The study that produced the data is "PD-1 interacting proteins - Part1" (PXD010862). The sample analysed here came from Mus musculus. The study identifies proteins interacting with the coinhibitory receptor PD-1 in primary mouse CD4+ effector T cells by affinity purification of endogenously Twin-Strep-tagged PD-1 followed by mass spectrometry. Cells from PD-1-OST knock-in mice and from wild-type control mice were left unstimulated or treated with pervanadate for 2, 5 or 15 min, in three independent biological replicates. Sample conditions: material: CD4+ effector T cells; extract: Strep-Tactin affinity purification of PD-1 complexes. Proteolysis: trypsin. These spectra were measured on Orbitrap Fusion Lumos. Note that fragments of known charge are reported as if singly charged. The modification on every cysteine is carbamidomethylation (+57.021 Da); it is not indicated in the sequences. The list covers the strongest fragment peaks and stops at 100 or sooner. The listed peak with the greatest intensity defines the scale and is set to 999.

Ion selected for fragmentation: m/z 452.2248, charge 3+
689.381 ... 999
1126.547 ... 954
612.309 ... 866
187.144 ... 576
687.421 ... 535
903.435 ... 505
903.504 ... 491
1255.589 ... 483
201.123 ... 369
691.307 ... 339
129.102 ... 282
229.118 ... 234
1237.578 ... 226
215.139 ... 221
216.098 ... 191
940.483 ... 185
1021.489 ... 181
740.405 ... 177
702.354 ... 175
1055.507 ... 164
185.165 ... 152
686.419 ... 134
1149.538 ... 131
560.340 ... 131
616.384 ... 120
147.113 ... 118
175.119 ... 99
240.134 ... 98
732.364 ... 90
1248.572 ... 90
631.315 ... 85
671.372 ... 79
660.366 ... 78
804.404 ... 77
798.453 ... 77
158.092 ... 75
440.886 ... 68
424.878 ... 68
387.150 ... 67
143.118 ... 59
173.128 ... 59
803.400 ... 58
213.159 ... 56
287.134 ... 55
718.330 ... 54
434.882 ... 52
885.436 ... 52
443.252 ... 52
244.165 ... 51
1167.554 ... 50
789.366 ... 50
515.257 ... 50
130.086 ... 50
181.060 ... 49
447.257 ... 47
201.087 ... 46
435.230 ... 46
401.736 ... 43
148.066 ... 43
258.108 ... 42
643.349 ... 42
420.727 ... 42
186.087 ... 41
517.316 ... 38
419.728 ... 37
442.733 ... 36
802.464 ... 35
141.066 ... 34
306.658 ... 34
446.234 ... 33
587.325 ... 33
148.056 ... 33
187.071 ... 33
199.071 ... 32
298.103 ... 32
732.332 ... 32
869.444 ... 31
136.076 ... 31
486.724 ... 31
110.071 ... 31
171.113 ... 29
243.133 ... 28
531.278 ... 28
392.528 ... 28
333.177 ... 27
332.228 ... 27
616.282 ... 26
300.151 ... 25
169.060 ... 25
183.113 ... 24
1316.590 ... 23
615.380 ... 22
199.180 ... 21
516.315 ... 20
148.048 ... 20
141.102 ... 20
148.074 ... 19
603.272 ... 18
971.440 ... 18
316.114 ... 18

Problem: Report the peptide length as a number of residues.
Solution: 13 residues long.

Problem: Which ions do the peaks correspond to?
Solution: 1126.547: y11, 612.309: y6, 1255.589: y12, 201.123: a2, 229.118: b2, 1237.578: y12-H2O, 940.483: y9, 740.405: y7, 1055.507: y10, 175.119: y1, 158.092: y1-NH3, 387.150: internal EADA, 515.257: y5, 435.230: y8(2+), 258.108: internal ADA, 306.658: y6(2+), 298.103: internal EAD-H2O, 869.444: y8, 300.151: b3, 316.114: internal EAD

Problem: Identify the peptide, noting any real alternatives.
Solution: VEADAEKPGPADR (prob. 99%)

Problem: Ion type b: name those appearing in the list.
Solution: b2 and b3.